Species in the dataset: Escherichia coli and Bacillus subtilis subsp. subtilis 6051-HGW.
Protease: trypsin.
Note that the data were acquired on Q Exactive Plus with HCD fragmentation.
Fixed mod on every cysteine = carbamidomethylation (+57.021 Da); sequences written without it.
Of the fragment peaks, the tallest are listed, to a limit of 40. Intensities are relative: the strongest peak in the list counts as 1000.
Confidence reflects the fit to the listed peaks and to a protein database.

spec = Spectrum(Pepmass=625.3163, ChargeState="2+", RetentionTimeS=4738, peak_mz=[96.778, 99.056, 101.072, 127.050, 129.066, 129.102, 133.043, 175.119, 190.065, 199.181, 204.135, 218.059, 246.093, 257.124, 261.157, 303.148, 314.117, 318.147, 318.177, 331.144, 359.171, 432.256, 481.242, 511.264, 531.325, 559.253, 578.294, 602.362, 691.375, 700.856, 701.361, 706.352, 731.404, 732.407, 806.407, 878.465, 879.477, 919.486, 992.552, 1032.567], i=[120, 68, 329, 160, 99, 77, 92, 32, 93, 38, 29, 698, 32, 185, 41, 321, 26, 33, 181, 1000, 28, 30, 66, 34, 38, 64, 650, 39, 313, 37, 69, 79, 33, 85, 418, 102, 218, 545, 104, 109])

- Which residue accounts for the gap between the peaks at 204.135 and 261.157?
  A residue mass of 57.021, that of glycine (G), matches the observed gap of 57.022.

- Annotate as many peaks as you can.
  204.135 is y2, 261.157 is y3, 318.177 is y4, 481.242 is y5, 578.294 is y6, 691.375 is y7, 806.407 is y8, 919.486 is y9, 1032.567 is y10, 218.059 is b2, 331.144 is b3, 559.253 is b5, 129.102 is y1-H2O, 133.043 is a1, 190.065 is a2, 303.148 is a3, 318.147 is internal PYG

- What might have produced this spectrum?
  CGIIDLPYGGGK
Confidence: near certain, 99%
Runners-up: none close